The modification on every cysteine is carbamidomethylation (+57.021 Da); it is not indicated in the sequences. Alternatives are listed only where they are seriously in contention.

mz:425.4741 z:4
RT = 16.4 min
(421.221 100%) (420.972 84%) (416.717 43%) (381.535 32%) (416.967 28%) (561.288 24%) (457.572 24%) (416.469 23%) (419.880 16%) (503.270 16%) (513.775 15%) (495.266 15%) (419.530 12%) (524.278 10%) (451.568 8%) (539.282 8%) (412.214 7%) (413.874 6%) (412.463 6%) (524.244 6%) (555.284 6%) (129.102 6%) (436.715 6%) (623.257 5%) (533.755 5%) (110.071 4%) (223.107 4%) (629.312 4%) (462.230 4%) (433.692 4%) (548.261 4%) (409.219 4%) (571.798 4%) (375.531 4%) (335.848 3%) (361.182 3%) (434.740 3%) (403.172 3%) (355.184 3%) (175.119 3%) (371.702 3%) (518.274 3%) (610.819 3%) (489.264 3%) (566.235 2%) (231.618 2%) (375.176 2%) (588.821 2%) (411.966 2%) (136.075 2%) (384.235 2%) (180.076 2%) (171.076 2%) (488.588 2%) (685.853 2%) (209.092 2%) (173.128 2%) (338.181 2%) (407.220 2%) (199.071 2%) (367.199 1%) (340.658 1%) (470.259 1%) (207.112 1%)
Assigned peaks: 175.12 -> y1, 361.18 -> y3, 462.23 -> y4, 231.62 -> y4^2, 434.74 -> y7^2, 503.27 -> y8^2, 335.85 -> y8^3, 571.80 -> y9^2, 381.54 -> y9^3, 629.31 -> y10^2, 419.88 -> y10^3, 685.85 -> y11^2, 457.57 -> y11^3, 495.27 -> y12^3, 371.70 -> y12^4, 524.28 -> y13^3, 223.11 -> y4-NH3^2, 199.07 -> b2-NH3, 539.28 -> b5-H2O, 610.82 -> b10-NH3^2, 420.97 -> parent-H2O^4, 421.22 -> parent-NH3^4, 409.22 -> internal-IHTG, 110.07 -> Imm-H
Rank 1: QSLLDHHRIHTGER, 99%
Modified residues: none | Formula: C71H115N27O22 | Calculated monoisotopic mass: 1697.8710 Da | Matched intensity: 57% | Bond coverage: 10 of 13 | Measured neutral mass: 1697.867 Da | Residues whose order the peaks leave open: R8-H10, G12-E13

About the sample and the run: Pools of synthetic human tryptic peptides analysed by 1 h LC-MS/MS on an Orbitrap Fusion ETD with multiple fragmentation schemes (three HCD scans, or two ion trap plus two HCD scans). The sample: run type: standard. Fragmented by HCD. The sample consists of synthetic peptides.